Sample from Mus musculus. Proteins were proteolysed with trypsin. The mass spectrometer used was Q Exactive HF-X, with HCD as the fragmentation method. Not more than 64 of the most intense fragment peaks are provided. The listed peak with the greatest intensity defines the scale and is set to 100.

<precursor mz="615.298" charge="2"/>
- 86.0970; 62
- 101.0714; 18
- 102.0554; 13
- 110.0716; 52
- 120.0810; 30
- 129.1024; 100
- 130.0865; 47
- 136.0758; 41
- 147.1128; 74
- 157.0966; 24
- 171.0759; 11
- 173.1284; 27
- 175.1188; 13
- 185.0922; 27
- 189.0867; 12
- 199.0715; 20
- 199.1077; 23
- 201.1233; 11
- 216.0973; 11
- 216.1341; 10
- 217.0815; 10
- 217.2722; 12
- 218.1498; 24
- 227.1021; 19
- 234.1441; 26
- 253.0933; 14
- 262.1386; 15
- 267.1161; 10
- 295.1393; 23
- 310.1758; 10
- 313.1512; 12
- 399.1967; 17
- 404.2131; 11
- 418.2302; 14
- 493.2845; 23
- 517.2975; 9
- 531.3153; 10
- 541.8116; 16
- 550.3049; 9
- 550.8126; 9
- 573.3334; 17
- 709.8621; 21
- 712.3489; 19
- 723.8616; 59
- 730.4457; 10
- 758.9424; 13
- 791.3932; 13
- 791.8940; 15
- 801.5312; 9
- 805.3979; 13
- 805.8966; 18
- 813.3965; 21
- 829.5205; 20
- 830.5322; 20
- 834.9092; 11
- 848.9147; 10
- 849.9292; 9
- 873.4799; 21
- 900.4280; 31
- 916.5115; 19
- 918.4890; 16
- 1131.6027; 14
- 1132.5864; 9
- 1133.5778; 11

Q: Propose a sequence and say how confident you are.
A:
#1 ESLSTSSDLYK | 99%

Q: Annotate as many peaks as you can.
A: 147.1128 [y1], 310.1758 [y2], 712.3489 [y6], 813.3965 [y7], 900.4280 [y8], 217.0815 [b2], 129.1024 [y1-H2O], 130.0865 [y1-NH3], 199.0715 [b2-H2O], 102.0554 [a1], 189.0867 [a2], 86.0970 [imm. L/I], 136.0758 [imm. Y]

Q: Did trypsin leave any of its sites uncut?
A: No missed sites.

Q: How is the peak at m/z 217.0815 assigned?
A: The ion b2 accounts for m/z 217.0815: the first 2 residues (ES), charge 1+.